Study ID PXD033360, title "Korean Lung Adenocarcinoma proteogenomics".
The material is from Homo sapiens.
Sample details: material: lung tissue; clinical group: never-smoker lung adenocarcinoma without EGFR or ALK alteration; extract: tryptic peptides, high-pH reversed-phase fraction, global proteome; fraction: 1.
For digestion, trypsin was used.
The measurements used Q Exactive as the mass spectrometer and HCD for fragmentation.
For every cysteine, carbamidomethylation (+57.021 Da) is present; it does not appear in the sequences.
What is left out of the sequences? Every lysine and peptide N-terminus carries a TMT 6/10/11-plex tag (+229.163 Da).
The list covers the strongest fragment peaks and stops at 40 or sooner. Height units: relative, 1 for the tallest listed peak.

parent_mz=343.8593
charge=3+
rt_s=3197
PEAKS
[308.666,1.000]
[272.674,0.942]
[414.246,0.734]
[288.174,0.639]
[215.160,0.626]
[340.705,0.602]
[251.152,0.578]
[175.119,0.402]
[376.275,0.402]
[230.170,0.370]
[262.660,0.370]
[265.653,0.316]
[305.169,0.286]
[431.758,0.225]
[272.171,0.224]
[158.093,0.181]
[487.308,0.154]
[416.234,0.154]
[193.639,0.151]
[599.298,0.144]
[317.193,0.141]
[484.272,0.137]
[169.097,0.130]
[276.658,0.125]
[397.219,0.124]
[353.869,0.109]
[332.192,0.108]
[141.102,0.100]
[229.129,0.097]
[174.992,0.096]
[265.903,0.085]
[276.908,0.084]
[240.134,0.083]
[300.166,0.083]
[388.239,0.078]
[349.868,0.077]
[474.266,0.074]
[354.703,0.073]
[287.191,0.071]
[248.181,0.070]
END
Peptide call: RDDPAAR
Certainty: near certain
PTMs: only the fixed ones | Molecular formula: C39[13C]4H73N14[15N]O14 | Bond coverage: 5 of 6 | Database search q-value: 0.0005 | Protein match: KH domain-containing, RNA-binding, signal transduction-associated protein 1 (KHDRBS1, Q07666) | Location: 4-10 | Precursor neutral mass: 1028.556 Da | Residues the ladder does not order: none
Peak annotations:
m/z 175.119: y1
m/z 317.193: y3
m/z 414.246: y4
m/z 193.639: b1++
m/z 251.152: b2++
m/z 308.666: b3++
m/z 158.093: y1-NH3
m/z 229.129: y2-NH3
m/z 300.166: y3-NH3
m/z 397.219: y4-NH3
m/z 484.272: b2-NH3
m/z 599.298: b3-NH3
m/z 240.134: int. PAA
m/z 230.170: tag ion